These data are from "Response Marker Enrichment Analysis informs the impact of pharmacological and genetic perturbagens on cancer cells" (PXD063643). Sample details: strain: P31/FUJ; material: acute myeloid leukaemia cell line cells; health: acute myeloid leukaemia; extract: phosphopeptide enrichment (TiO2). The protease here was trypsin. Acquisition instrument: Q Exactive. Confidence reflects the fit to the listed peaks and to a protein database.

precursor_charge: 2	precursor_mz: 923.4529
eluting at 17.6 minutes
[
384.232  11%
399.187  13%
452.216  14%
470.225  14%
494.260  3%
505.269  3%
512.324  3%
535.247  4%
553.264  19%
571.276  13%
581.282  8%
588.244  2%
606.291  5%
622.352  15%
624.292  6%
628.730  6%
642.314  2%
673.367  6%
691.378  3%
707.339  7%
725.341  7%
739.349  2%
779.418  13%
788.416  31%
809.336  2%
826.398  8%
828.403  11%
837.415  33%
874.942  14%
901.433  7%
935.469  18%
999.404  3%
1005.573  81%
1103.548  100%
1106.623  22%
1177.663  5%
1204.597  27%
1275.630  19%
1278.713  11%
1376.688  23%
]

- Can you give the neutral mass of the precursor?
  (m/z − 1.00728) × 2 = 1844.891 Da.

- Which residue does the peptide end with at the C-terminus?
  Lysine, symbol K.

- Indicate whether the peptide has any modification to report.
  Yes; phosphorylation on S15.

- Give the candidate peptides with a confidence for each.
  TAPAETATPAPVEKS[Phospho]PAK
Assignment confidence: very high, 99%

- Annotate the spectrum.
  739.349: y6+, 935.469: y8+, 1103.548: y10+, 1204.597: y11+, 1275.630: y12+, 1376.688: y13+, 837.415: y16++, 470.225: b5+, 571.276: b6+, 642.314: b7+, 384.232: y4-H3PO4+, 512.324: y5-H3PO4+, 1005.573: y10-H3PO4+, 1106.623: y11-H3PO4+, 1177.663: y12-H3PO4+, 1278.713: y13-H3PO4+, 788.416: y16-H3PO4++, 828.403: y16-H2O++, 452.216: b5-H2O+, 553.264: b6-H2O+, 624.292: b7-H2O+, 725.341: b8-H2O+, 399.187: internal PAET, 494.260: internal PAPVE

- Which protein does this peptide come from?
  Histone H1.5 (H1-5, P16401), residues 4 to 21.